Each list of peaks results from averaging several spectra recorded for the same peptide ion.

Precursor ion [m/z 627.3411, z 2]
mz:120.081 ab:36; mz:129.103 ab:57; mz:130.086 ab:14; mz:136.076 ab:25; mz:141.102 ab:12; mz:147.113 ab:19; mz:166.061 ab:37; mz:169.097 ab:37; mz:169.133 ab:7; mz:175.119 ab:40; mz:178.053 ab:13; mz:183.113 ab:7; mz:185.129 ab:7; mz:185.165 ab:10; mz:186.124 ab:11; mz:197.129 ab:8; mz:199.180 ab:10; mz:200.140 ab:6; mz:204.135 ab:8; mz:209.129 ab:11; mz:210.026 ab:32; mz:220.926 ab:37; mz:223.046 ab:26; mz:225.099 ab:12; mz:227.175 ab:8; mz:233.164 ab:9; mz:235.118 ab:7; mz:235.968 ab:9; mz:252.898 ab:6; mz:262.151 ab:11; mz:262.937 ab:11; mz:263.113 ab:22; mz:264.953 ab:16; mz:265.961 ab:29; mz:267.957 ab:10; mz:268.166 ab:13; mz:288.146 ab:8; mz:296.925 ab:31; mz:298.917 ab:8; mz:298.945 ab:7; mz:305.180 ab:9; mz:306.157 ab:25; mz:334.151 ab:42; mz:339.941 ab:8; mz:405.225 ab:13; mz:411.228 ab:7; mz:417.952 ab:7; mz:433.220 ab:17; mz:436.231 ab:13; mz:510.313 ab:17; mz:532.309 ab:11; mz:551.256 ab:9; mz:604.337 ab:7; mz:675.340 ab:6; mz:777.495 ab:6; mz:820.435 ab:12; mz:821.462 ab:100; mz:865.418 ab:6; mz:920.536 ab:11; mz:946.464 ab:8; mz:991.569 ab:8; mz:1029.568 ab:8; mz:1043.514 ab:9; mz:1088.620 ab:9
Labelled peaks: 175.119 = y1+ +R, 510.313 = y4+ +VVH, 821.462 = y7+ +PVD, 920.536 = y8+ +V, 991.569 = y9+ +A, 1088.620 = y10+ +P, 166.061 = b1+ +[Formyl]-H, 263.113 = b2+ +P, 334.151 = b3+ +A, 433.220 = b4+ +V, 235.118 = a2+, 306.157 = a3+, 405.225 = a4+, 268.166 = int(PAV), 411.228 = int(VPVD)
Top hit: [Formyl]-HPAVPVDVVHR [0.99]
Mods: formylation on the N-terminus
From protein: FKBP-type 22 kDa peptidyl-prolyl cis-trans isomerase (fklB, P0A9L3)
Location: 50-60

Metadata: Sample: Escherichia coli. Ions fragmented via HCD.